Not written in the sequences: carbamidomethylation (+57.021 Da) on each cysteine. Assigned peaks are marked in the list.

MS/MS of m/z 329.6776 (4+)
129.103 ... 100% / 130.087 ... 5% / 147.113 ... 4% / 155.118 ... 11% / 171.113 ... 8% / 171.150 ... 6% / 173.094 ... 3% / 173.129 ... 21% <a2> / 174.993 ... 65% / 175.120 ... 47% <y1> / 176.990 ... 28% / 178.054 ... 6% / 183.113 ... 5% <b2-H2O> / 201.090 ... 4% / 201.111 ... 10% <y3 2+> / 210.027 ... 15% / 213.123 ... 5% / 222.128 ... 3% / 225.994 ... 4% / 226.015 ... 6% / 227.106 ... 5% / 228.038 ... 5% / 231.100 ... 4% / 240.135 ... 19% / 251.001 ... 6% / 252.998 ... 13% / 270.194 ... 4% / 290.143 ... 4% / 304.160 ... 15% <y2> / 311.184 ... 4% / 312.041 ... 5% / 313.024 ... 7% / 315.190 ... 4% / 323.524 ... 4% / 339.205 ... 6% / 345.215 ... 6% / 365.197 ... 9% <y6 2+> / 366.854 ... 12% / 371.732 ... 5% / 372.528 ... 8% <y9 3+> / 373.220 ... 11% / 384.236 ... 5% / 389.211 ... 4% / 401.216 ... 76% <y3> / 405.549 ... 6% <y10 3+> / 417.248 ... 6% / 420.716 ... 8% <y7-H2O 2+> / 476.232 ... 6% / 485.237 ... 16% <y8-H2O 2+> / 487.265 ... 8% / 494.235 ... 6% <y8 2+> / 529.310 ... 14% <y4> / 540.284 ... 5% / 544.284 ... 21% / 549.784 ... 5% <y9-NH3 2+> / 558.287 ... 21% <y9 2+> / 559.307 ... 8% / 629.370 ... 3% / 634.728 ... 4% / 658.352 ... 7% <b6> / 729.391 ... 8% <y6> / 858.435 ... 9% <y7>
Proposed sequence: TVKEEAEKPER, very strong, 99%
PTMs: none; Precursor error: +2.5 ppm; Bonds covered: 10 of 10; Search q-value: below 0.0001; Source protein: Glucosidase 2 subunit beta (PRKCSH, P14314); Taxon: Homo sapiens; Neutral mass: 1314.681 Da; Order not fixed by the main ion series: none

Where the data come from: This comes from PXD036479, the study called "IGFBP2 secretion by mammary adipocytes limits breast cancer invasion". Species sampled: Homo sapiens. Recorded for this sample: material: conditioned medium; extract: GFP-trap immunoprecipitation after DTBP cross-linking. The protease used was trypsin. Fragment spectra were generated by HCD and measured on Q Exactive HF.